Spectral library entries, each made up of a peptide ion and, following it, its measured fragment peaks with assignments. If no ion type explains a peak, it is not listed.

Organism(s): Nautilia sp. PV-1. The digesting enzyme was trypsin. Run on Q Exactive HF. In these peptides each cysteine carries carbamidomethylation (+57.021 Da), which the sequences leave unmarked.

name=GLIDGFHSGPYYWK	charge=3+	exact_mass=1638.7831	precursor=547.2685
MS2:
110.0715;31[immonium H] 120.0808;23[immonium F] 129.1023;21[y1-H2O+] 130.0861;8[y1-NH3+] 136.0755;34[immonium Y] 143.1178;100[a2+] 147.1129;31[y1+] 159.0918;38[immonium W]
171.1127;16[b2+] 333.1915;26[y2+] 496.2554;7[y3+] 519.2449;21[y8++] 621.2891;9[y10++] 678.8024;16[y11++] 679.3044;21[y11++ isotope] 813.3903;9[y6+]
900.4236;26[y7+] 1037.4863;6[y8+]
P(correct): 0.99